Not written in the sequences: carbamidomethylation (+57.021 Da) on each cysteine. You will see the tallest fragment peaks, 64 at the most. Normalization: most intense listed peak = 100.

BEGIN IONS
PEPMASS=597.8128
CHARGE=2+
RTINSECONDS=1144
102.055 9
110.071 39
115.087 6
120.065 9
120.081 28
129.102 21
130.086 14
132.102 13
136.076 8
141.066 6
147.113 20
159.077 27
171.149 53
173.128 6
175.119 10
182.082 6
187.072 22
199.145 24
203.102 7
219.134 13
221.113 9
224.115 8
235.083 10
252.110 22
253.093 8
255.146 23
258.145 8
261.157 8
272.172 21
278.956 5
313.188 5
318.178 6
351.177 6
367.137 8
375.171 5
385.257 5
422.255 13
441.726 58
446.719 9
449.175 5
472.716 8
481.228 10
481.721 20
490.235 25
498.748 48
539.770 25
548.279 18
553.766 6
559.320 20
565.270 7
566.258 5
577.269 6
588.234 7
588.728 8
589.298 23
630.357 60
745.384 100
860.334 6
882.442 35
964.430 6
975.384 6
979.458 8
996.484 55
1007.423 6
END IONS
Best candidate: VVNHDASSIPR
Reliability: firm, 99%
Monoisotopic mass: 1193.6153 Da | Matched intensity: 70% | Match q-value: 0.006 | Source protein: RNA cytosine C(5)-methyltransferase NSUN2 (NSUN2, Q08J23) | Organism: Homo sapiens | Precursor neutral mass: 1193.611 Da
Annotated peaks: 110.071 = imm H, 141.066 = int(AS-H2O), 159.077 = int(AS), 171.149 = a2, 175.119 = y1, 187.072 = int(DA), 199.145 = b2, 224.115 = int(NH-CO), 252.110 = int(NH), 253.093 = int(HD), 255.146 = y2-NH3, 272.172 = y2, 313.188 = b3, 351.177 = int(VNH), 367.137 = int(NHD), 385.257 = y3, 441.726 = y8++, 490.235 = y9-NH3++, 498.748 = y9++, 539.770 = y10-NH3++, 548.279 = y10++, 559.320 = y5, 565.270 = b5, 589.298 = parent-NH3++, 630.357 = y6, 745.384 = y7, 882.442 = y8, 979.458 = y9-NH3, 996.484 = y9

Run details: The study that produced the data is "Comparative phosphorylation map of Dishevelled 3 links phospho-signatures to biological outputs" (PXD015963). Taxon: Homo sapiens. Conditions of this sample: strain: HEK293T; material: cells, anti-FLAG immunoprecipitate (DVL3 gel band); genotype: FLAG-DVL3 overexpression; treatment: TTBK2 co-expression; extract: unenriched digest. Digestion enzyme: trypsin. Peptides were fragmented with HCD and the spectra were recorded on LTQ Orbitrap Elite.